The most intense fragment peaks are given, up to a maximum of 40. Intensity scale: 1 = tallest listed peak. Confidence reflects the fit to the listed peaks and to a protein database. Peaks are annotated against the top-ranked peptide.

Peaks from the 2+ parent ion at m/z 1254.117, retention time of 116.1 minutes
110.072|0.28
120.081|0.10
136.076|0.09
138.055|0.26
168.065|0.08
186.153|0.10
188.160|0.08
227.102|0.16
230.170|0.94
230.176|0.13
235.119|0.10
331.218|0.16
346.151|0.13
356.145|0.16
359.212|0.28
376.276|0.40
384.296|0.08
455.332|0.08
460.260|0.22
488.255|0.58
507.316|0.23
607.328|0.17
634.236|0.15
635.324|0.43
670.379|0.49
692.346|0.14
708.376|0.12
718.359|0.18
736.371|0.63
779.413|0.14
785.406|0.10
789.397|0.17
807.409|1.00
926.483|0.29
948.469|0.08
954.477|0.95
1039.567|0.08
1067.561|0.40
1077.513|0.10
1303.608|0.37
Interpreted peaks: immonium H = 110.072, immonium F = 120.081, immonium Y = 136.076, internal-PE = 227.102, cleaved tag = 230.170, internal-HP = 235.119, a1 = 331.218, internal-PEE = 356.145, b1 = 359.212, y1 = 376.276, a2 = 460.260, b2 = 488.255, y2 = 507.316, a3 = 607.328, internal-PEEYD = 634.236, b3 = 635.324, y3 = 670.379, a4 = 708.376, b4-H2O = 718.359, b4 = 736.371, a5 = 779.413, y4 = 785.406, b5-H2O = 789.397, b5 = 807.409, a6 = 926.483, y5 = 948.469, b6 = 954.477, a7 = 1039.567, b7 = 1067.561, y6 = 1077.513, y8 = 1303.608
Leading candidate: (tmt)-EEFTAFLHPEEYDYMK(tmt), 99%
Modified residues: a TMT 6/10/11-plex tag on the N-terminus and a TMT 6/10/11-plex tag on K16
Formula: C111[13C]8H169N21[15N]2O34S
Calculated monoisotopic mass: 2506.2132 Da
Backbone bonds with an ion: 14 of 15
Organism: Homo sapiens
Observed mass: 2506.219 Da

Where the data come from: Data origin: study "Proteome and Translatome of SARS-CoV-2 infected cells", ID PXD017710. The sample was sourced from Homo sapiens. Sample conditions: run type: fraction series; material: cells; fraction: 4. Peptides were generated by digestion with trypsin. Run on Q Exactive HF, fragmented with HCD.